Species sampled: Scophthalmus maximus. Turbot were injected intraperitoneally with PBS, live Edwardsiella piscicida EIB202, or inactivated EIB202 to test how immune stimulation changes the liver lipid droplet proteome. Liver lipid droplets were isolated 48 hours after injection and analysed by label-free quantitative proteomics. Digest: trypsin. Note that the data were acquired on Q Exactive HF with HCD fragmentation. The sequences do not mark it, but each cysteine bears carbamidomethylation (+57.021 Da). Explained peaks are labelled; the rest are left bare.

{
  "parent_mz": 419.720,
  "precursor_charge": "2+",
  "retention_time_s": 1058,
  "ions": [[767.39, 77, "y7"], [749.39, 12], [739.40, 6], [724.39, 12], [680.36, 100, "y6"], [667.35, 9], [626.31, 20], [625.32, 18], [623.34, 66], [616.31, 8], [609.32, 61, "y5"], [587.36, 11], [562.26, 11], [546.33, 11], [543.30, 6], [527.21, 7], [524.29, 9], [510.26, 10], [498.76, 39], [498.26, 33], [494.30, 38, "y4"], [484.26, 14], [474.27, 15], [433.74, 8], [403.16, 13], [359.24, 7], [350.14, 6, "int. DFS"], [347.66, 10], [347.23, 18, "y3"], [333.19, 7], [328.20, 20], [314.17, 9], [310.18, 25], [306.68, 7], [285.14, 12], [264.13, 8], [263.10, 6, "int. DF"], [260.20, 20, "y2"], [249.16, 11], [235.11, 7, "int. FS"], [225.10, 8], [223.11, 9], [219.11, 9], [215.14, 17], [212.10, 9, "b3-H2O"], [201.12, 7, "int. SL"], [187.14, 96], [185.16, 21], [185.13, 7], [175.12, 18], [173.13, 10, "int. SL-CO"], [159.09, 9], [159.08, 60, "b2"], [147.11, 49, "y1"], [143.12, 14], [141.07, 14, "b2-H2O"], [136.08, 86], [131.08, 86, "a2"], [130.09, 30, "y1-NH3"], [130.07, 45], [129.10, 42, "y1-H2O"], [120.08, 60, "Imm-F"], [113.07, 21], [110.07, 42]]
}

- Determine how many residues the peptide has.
  Number of residues: 8.

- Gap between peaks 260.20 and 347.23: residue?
  A difference of 87.03 is observed; it matches serine (S), residue mass 87.03.

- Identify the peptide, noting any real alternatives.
  ASADFSLK
Estimated confidence: confident

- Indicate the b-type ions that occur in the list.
  b2.

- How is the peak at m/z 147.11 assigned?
  m/z 147.11 is y1: the last residue (K), charge 1+.